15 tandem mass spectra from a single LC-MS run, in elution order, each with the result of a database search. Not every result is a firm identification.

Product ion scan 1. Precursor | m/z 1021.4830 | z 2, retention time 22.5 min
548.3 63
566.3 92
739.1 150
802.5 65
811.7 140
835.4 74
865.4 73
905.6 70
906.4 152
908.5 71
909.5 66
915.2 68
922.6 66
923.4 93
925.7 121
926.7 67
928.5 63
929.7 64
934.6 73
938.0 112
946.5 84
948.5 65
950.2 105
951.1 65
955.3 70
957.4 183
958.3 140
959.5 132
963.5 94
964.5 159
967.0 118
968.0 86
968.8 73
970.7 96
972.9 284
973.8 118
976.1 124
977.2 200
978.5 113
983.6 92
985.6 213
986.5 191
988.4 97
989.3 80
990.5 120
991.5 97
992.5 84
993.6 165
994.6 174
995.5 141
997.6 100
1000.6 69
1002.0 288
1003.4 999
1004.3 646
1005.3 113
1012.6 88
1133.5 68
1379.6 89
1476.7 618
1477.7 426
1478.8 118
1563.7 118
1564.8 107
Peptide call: APPAAASPPSYGASGSGGGGGGSPK 60%; else something else 40%
Peak labels:
- 548.3: b7-H2O
- 566.3: b7
- 739.1: y18^2
- 928.5: y23-H2O^2
- 957.4: y13-H2O
- 958.3: y13-H2O+i
- 1012.6: parent-H2O^2
- 1379.6: y17
- 1476.7: y18
- 1477.7: y18+i
- 1563.7: y19
- 1564.8: y19+i

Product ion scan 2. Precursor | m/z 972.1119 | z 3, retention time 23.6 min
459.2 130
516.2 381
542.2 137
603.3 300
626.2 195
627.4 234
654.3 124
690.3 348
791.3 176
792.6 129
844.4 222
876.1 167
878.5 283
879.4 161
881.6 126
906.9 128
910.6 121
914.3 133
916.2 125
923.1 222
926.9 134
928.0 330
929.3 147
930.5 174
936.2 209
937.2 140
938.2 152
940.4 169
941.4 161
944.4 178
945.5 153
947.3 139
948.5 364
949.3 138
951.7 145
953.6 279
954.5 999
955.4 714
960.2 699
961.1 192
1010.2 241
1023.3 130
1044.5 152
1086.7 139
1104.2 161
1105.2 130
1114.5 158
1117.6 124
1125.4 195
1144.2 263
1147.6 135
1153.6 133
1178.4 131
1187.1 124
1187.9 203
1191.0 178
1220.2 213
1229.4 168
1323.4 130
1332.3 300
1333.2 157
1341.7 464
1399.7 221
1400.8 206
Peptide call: AAVDNASGPSSSGQGLSTSSSTSSTSSGPGASK 90%
Peak labels:
- 459.2: y5
- 516.2: y6
- 542.2: b6
- 603.3: y7
- 690.3: y8
- 791.3: y9
- 878.5: y10
- 879.4: y10+i
- 881.6: b20^2
- 936.2: y21^2
- 940.4: b11-NH3
- 948.5: y11-NH3
- 949.3: y11-NH3+i
- 1010.2: b23-H2O^2
- 1023.3: y23^2
- 1044.5: b12
- 1104.2: b25-H2O^2
- 1147.6: b26-H2O^2
- 1153.6: y13
- 1187.1: y27^2
- 1229.4: b14
- 1332.3: b31-H2O^2
- 1399.7: b16
- 1400.8: b16+i

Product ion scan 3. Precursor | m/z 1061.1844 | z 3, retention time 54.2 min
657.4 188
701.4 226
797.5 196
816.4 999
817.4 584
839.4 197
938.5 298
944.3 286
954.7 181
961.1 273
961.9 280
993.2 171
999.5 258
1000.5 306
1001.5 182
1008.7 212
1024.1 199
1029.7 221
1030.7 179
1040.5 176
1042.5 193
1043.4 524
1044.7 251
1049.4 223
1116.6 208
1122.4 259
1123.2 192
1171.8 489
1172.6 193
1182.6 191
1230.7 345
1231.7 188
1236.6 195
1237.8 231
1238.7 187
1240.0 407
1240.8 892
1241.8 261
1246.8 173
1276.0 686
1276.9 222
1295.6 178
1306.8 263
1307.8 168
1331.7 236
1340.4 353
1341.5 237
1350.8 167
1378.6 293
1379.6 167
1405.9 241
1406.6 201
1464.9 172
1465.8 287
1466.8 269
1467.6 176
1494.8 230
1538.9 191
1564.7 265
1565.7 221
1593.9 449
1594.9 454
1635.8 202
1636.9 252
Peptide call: LADAMEAHVDELAQLETLDNGKPFFYSR picked at isotope +1 70%; else LADAMEAHVDELAQLETLDN(+0.98)GKPFFYSR 30%
Peak labels for the first candidate:
- 701.4: y5-H2O
- 816.4: y6
- 817.4: y6+i
- 839.4: b8
- 938.5: b9
- 1000.5: y17^2
- 1122.4: y19^2
- 1171.8: y20^2
- 1182.6: b11
- 1230.7: y10
- 1240.0: y21^2
- 1276.0: y22^2
- 1295.6: b12
- 1340.4: y23^2
- 1378.6: b25^2
- 1405.9: y24^2
- 1494.8: b14

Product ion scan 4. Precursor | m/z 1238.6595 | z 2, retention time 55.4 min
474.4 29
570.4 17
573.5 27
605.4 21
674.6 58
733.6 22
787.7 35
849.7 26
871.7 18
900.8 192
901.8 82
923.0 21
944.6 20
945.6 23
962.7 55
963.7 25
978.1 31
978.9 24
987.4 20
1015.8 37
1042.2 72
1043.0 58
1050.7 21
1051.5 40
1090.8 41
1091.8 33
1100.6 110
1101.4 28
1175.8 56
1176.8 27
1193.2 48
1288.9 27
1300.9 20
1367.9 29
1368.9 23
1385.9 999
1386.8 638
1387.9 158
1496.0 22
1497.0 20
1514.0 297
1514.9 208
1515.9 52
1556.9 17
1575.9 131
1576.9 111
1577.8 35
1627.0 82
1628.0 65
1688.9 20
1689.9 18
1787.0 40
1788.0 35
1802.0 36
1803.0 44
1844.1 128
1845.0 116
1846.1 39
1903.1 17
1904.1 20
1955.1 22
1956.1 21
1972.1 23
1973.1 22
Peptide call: YLVQQGC(+57.02)IKPLC(+57.02)DLLTVADIR picked at isotope +1 99%
Peak labels:
- 474.4: y4
- 573.5: y5
- 674.6: y6
- 787.7: y7
- 849.7: b7
- 900.8: y8
- 901.8: y8+i
- 923.0: y16^2
- 944.6: b8-H2O
- 945.6: b8-NH3
- 962.7: b8
- 963.7: b8+i
- 1015.8: y9
- 1050.7: y18^2
- 1090.8: b9
- 1091.8: b9+i
- 1100.6: y19^2
- 1175.8: y10
- 1176.8: y10+i
- 1288.9: y11
- 1300.9: b11
- 1367.9: y12-H2O
- 1385.9: y12
- 1386.8: y12+i
- 1496.0: y13-H2O
- 1514.0: y13
- 1514.9: y13+i
- 1575.9: b13
- 1576.9: b13+i
- 1627.0: y14
- 1628.0: y14+i
- 1688.9: b14
- 1689.9: b14+i
- 1787.0: y15
- 1788.0: y15+i
- 1802.0: b15
- 1803.0: b15+i
- 1844.1: y16
- 1845.0: y16+i
- 1903.1: b16
- 1904.1: b16+i
- 1955.1: y17-NH3
- 1956.1: y17-NH3+i
- 1972.1: y17
- 1973.1: y17+i

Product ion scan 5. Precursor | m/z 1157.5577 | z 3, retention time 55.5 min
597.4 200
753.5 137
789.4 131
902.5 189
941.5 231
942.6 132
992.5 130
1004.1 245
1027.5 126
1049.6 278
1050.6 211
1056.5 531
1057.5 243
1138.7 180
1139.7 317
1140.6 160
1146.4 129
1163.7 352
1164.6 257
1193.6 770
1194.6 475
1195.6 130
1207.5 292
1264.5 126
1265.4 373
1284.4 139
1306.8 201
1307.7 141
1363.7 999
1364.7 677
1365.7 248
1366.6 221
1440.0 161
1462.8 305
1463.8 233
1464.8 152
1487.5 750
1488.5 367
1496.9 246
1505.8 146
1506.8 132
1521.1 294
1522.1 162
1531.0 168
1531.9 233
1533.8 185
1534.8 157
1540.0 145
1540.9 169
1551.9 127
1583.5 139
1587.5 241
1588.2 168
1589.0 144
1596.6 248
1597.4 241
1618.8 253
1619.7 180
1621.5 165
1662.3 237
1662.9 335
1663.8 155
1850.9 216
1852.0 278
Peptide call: FRC(+57.02)PEVLFNPNMIGMEAVGIHDTTFNSIMK picked at isotope +2 90%; else FRC(+57.02)PEVLFNPNMIGMEAVGIHDTTFN(+0.98)SIMK picked at isotope +1 5%
Peak labels for the first candidate:
- 597.4: y10^2
- 753.5: b12^2
- 789.4: b6
- 902.5: b7
- 941.5: y8
- 942.6: y8+i
- 1004.1: b17^2
- 1049.6: b8
- 1050.6: b8+i
- 1056.5: y9
- 1057.5: y9+i
- 1138.7: b20^2
- 1163.7: b9
- 1164.6: b9+i
- 1193.6: y10
- 1194.6: y10+i
- 1207.5: b21^2
- 1264.5: b22^2
- 1284.4: y23^2
- 1363.7: y12
- 1364.7: y12+i
- 1462.8: y13
- 1463.8: y13+i
- 1487.5: b26-H2O^2
- 1505.8: b12
- 1506.8: b12+i
- 1531.0: b27-H2O^2
- 1533.8: y14
- 1534.8: y14+i
- 1540.0: b27^2
- 1583.5: y28^2
- 1587.5: b28-H2O^2
- 1596.6: b28^2
- 1618.8: b13
- 1619.7: b13+i
- 1662.3: b29^2
- 1662.9: y15
- 1663.8: y15+i
- 1850.9: y17
- 1852.0: y17+i

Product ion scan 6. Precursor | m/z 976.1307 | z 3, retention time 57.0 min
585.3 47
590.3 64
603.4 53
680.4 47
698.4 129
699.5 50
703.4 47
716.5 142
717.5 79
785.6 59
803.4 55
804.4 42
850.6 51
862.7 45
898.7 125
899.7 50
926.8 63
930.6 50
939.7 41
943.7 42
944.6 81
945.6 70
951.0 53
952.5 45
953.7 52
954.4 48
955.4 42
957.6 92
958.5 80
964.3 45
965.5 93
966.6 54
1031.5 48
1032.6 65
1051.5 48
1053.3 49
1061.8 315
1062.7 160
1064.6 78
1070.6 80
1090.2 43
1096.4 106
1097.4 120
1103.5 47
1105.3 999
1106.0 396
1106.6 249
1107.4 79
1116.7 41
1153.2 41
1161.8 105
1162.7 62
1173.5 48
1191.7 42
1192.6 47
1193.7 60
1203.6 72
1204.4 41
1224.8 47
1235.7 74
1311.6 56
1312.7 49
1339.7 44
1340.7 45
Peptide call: ATSETLISPDWNANLSC(+57.02)VDFINSDVR picked at isotope +2 90%
Peak labels:
- 585.3: b6-H2O
- 590.3: y5
- 603.4: b6
- 698.4: b7-H2O
- 699.5: b7-H2O+i
- 703.4: y6
- 716.5: b7
- 717.5: b7+i
- 803.4: b8
- 850.6: y7
- 965.5: y8
- 966.6: y8+i
- 1061.8: y18^2
- 1064.6: y9
- 1096.4: y19-H2O^2 or y19-NH3^2
- 1105.3: y19^2
- 1161.8: y20^2
- 1311.6: y11
- 1312.7: y11+i

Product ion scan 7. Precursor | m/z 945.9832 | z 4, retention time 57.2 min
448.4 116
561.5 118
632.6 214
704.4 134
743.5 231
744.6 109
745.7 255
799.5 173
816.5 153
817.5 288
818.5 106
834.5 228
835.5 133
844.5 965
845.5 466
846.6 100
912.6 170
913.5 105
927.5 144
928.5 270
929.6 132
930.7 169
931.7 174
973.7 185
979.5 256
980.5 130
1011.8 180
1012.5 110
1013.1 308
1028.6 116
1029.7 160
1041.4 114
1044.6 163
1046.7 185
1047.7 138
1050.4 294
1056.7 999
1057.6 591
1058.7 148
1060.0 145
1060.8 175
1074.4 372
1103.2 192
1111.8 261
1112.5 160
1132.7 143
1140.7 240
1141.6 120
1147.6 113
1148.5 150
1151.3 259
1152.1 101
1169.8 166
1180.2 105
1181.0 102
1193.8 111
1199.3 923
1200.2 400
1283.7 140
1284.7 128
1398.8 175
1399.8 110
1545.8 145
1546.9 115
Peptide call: AIGSGSEGAQSSLQEAFKDKPDMSLAEAEVLALSTLK picked at isotope +2 85%; else something else 15%
Peak labels:
- 448.4: y4
- 561.5: y5
- 632.6: y6
- 745.7: y7
- 844.5: y8
- 845.5: y8+i
- 927.5: b11-H2O
- 928.5: b11-NH3
- 929.6: b11-NH3+i
- 973.7: y9
- 979.5: b29^3
- 1012.5: b30^3
- 1151.3: y33^3
- 1180.2: y34^3 or y22-H2O^2
- 1199.3: y35^3

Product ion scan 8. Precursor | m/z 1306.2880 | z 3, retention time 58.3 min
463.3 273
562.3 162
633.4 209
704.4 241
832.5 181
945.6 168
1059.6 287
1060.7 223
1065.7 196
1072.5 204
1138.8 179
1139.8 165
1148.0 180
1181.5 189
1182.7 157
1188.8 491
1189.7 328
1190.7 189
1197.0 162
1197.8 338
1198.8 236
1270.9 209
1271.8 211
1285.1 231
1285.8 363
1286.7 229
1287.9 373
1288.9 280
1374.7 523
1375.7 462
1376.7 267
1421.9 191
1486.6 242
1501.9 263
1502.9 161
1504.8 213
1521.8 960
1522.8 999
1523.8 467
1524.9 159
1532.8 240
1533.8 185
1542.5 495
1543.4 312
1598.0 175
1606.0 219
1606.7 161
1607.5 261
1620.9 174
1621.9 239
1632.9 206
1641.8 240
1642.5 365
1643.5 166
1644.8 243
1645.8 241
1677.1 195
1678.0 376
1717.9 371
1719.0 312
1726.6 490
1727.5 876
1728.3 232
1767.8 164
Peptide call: TVYVEHDIDGSLSDLN(+0.98)C(+57.02)VEFVFADENLQAAVNTTK picked at isotope +2 65%; else TVYVEHDIDGSLSDLNC(+57.02)VEFVFADENLQAAVNTTK picked at isotope +3 15%; else TVYVEHDIDGSLSDLNC(+57.02)VEFVFADEN(+0.98)LQAAVNTTK picked at isotope +2 10%
Peak labels for the first candidate:
- 463.3: y4 or b4
- 562.3: y5
- 633.4: y6
- 704.4: y7
- 832.5: y8
- 945.6: y9
- 1059.6: y10
- 1060.7: y10+i
- 1065.7: b19-H2O^2
- 1072.5: b9
- 1148.0: b20^2
- 1188.8: y11 or b21-H2O^2
- 1197.8: b21^2
- 1374.7: y13
- 1375.7: y13+i
- 1504.8: y14-NH3
- 1521.8: y14
- 1522.8: y14+i
- 1542.5: b27^2
- 1606.7: b28^2
- 1620.9: y15
- 1632.9: b29-H2O^2
- 1641.8: b29^2
- 1644.8: b15
- 1645.8: b15+i
- 1717.9: b31-H2O^2 or y31-H2O^2
- 1726.6: y31^2 or b31^2
- 1767.8: y16

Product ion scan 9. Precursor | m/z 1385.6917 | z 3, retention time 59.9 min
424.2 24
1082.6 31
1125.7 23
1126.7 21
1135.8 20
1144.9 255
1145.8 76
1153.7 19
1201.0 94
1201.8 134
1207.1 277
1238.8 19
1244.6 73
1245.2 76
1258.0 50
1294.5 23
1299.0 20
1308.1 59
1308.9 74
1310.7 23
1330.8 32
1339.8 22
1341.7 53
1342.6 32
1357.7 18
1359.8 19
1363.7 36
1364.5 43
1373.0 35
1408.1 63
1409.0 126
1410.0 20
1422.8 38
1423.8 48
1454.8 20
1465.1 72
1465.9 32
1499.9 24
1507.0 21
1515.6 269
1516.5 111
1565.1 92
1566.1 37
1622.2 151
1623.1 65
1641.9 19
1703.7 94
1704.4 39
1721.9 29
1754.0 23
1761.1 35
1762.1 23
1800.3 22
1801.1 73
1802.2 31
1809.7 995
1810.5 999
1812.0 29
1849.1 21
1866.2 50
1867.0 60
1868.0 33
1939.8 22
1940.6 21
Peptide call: LYFLPDYNVTLAETIIPAAELSQ(+0.98)HISTAGTEASGTSNMK 70%; else LYFLPDYNVTLAETIIPAAELSQHISTAGTEASGTSNMK picked at isotope +1 10%; else something else 20%
Peak labels for the first candidate:
- 424.2: b3
- 1082.6: y11
- 1125.7: b9
- 1126.7: b9+i
- 1144.9: y23^2
- 1201.8: y24^2
- 1207.1: y35^3
- 1258.0: y25^2
- 1308.9: y26^2
- 1339.8: b11
- 1341.7: y14
- 1342.6: y14+i
- 1409.0: y28^2
- 1454.8: y15
- 1465.1: y29^2
- 1515.6: y30^2
- 1565.1: y31^2
- 1622.2: y32^2
- 1703.7: y17-NH3 or y33^2
- 1754.0: b15
- 1809.7: y35^2
- 1849.1: b16-H2O

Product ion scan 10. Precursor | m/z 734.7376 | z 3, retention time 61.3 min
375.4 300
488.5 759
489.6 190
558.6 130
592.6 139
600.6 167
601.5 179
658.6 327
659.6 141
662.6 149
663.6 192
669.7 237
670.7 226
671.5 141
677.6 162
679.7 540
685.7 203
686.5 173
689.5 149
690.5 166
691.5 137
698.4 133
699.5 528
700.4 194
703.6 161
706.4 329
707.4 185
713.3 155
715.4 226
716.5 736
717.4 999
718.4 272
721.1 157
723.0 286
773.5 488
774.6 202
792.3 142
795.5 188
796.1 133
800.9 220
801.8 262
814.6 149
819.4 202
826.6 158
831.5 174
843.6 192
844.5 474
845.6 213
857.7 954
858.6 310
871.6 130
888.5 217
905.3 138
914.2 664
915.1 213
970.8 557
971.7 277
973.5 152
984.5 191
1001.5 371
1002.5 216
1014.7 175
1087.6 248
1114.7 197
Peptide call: QSLLNFQGILNEADGIIISR picked at isotope +1 99%
Peak labels:
- 375.4: y3
- 488.5: y4
- 489.6: y4+i
- 601.5: y5
- 658.6: y6
- 659.6: y6+i
- 679.7: b12^2
- 773.5: y7
- 774.6: y7+i
- 800.9: b15^2
- 826.6: y8-H2O
- 831.5: b7
- 844.5: y8
- 845.6: y8+i
- 857.7: b16^2
- 871.6: b8-NH3 or y16-H2O^2
- 888.5: b8
- 914.2: b17^2
- 970.8: b18^2
- 973.5: y9
- 984.5: b9-NH3 or y18-H2O^2
- 1001.5: b9
- 1002.5: b9+i
- 1087.6: y10
- 1114.7: b10

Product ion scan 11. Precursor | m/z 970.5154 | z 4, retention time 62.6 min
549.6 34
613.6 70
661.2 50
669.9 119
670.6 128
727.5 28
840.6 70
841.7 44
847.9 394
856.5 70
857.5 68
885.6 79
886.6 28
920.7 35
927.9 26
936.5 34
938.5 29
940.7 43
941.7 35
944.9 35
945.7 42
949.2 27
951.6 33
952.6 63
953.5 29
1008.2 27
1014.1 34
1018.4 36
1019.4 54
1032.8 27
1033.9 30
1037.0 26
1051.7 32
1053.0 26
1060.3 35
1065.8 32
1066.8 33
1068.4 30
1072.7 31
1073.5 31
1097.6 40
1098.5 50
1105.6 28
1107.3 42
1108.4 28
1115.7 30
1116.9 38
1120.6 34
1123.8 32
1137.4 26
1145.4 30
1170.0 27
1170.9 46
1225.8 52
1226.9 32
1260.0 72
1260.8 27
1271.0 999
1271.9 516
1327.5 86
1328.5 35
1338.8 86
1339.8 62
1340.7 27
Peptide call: RVIEQTLQEQLPDDFQTAEYLLEHGLLDLVVPR picked at isotope +1 55%; else something else 45%
Peak labels:
- 669.9: b11^2
- 727.5: b6
- 840.6: b7
- 841.7: b7+i
- 847.9: y22^3
- 1097.6: b9
- 1225.8: b10
- 1226.9: b10+i
- 1271.0: y22^2
- 1327.5: y23^2
- 1338.8: b11
- 1339.8: b11+i

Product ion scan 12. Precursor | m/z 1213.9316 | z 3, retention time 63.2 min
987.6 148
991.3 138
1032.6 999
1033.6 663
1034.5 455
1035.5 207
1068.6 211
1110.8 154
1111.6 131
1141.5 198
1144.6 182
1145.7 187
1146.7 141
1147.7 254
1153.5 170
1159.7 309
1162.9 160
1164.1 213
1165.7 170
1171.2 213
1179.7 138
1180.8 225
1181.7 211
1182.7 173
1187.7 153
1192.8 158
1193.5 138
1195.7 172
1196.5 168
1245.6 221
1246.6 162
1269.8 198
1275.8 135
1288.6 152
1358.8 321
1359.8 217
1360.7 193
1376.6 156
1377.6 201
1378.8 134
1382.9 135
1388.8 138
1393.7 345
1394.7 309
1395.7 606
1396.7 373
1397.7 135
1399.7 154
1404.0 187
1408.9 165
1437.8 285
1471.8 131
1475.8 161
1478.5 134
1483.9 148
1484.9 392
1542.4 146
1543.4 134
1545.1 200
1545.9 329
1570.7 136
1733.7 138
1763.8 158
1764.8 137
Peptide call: IALTTAEYLAYEC(+57.02)GYHVLVILTDM(+15.99)SSYADALR picked at isotope +1 35%; else something else 65%
Peak labels:
- 1144.6: y10
- 1245.6: y11
- 1246.6: y11+i
- 1358.8: y12
- 1359.8: y12+i
- 1388.8: y24^2
- 1471.8: y13
- 1570.7: y14

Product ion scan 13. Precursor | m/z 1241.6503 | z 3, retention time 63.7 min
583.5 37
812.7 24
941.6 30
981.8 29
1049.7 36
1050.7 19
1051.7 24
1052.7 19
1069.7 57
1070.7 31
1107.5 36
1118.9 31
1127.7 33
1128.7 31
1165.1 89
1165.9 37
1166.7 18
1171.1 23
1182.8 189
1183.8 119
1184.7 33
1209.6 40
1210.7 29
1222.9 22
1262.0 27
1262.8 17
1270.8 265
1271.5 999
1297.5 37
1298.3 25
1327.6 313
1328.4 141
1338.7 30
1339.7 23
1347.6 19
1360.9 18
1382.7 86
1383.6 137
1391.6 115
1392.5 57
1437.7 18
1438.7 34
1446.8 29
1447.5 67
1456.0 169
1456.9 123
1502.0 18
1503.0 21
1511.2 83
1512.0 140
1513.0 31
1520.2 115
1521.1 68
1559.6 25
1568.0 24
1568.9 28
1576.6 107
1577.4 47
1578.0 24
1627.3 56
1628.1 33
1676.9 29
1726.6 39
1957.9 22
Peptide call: VIEQTLQEQLPDDFQ(+0.98)TAEYLLEHGLLDLVVPR 75%; else something else 25%
Peak labels:
- 583.5: y5
- 941.6: b8
- 981.8: y9
- 1069.7: b9
- 1070.7: b9+i
- 1107.5: y19^2
- 1118.9: y10
- 1165.1: y20^2
- 1171.1: y30^3
- 1222.9: y21^2
- 1271.5: y22^2
- 1327.6: y23^2
- 1360.9: y12
- 1382.7: y24-H2O^2
- 1456.0: y25^2 or y13-H2O
- 1511.2: y26-H2O^2
- 1520.2: y26^2
- 1576.6: y27^2
- 1676.9: b29^2
- 1726.6: b30^2
- 1957.9: b17

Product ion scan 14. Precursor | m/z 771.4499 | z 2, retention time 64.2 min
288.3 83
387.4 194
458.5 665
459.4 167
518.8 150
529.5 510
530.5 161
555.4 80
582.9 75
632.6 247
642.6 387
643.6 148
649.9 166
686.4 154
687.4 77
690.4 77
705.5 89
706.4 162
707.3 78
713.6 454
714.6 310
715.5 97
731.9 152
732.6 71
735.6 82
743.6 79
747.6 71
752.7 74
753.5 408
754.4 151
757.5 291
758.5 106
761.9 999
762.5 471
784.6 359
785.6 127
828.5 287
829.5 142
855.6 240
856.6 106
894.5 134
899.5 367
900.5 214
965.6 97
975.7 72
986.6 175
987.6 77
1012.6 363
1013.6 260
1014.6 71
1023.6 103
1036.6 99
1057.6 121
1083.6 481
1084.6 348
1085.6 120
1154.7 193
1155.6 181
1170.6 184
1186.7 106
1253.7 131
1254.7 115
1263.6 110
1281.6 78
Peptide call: AALVEAMAAALAAVLR picked at isotope +1 99%
Peak labels:
- 288.3: y2
- 387.4: y3
- 458.5: y4
- 459.4: y4+i
- 529.5: y5
- 530.5: y5+i
- 555.4: b6
- 642.6: y6
- 686.4: b7
- 687.4: b7+i
- 713.6: y7
- 735.6: y15^2
- 757.5: b8
- 758.5: b8+i
- 761.9: parent-H2O^2
- 784.6: y8
- 785.6: y8+i
- 828.5: b9
- 829.5: b9+i
- 855.6: y9
- 856.6: y9+i
- 899.5: b10
- 900.5: b10+i
- 986.6: y10
- 987.6: y10+i
- 1012.6: b11
- 1013.6: b11+i
- 1057.6: y11
- 1083.6: b12
- 1084.6: b12+i
- 1154.7: b13
- 1186.7: y12
- 1253.7: b14
- 1254.7: b14+i

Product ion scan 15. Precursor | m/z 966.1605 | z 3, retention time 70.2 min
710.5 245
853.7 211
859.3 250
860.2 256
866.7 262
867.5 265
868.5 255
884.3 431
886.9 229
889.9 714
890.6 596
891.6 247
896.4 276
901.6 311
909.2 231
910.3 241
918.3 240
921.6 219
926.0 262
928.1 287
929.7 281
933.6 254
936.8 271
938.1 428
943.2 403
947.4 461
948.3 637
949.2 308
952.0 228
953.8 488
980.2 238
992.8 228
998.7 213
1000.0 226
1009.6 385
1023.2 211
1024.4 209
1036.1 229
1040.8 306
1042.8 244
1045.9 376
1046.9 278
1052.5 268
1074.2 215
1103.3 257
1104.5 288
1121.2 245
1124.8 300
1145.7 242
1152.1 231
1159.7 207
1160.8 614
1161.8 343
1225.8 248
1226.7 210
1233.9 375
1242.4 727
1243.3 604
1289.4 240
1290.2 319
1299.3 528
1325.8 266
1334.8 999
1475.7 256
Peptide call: LIALYDDNKISIDGHTDISFTEDVAK picked at isotope +3 85%; else LIALYDDN(+0.98)KISIDGHTDISFTEDVAK picked at isotope +2 10%
Peak labels for the first candidate:
- 710.5: y13^2
- 889.9: y24^3
- 896.4: y8
- 918.3: b8
- 943.2: b17^2
- 1009.6: y9
- 1045.9: y19^2
- 1103.3: y20^2
- 1124.8: y10
- 1159.7: b10
- 1160.8: y21^2
- 1242.4: y22^2
- 1289.4: b23^2

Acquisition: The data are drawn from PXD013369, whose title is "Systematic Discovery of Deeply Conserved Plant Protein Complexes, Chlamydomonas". Source species: Chlamydomonas reinhardtii. Recorded for this sample: run type: fraction series; material: whole cells; fraction: 50. Digestion protease: trypsin. Fragmentation = CID. Expect fragment mass errors of up to 0.5 m/z.